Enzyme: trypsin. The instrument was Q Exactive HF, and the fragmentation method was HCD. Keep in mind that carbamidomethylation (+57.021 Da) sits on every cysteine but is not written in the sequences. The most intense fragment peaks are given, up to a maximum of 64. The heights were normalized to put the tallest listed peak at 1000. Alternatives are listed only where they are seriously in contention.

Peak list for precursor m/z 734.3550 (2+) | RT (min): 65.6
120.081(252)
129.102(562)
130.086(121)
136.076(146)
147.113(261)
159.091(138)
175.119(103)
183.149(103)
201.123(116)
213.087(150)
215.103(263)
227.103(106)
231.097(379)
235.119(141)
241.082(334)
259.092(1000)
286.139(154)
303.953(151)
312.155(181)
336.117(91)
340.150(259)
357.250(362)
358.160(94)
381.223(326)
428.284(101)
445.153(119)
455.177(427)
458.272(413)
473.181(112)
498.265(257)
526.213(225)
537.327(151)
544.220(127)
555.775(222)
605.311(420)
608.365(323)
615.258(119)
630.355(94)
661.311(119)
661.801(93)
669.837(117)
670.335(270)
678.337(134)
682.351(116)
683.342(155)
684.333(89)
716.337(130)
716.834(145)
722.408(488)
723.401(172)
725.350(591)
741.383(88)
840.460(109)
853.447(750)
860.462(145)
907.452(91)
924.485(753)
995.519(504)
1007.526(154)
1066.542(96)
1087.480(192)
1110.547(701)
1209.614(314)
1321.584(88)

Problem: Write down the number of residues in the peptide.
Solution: A total of 13 residues.

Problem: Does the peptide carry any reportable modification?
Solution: The answer is no.

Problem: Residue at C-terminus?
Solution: K, lysine.

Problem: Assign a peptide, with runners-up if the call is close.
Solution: EEVDAAMNARPHK, firm

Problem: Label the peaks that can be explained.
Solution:
147.113: y1
381.223: y3
537.327: y4
608.365: y5
722.408: y6
853.447: y7
924.485: y8
995.519: y9
498.265: y9(2+)
1110.547: y10
555.775: y10(2+)
1209.614: y11
605.311: y11(2+)
669.837: y12(2+)
259.092: b2
358.160: b3
473.181: b4
544.220: b5
615.258: b6
1087.480: b10
1321.584: b12
661.311: b12(2+)
129.102: y1-H2O
130.086: y1-NH3
907.452: y8-NH3
241.082: b2-H2O
340.150: b3-H2O
455.177: b4-H2O
526.213: b5-H2O
231.097: a2
725.350: precursor-H2O(2+)
215.103: int VD
235.119: int PH
286.139: int VDA

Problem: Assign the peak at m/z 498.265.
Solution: At m/z 498.265: y9(2+), corresponding to the last 9 residues (AAMNARPHK), charge 2+.

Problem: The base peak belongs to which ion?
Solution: For m/z 259.092, the assignment is b2: the first 2 residues (EE), charge 1+.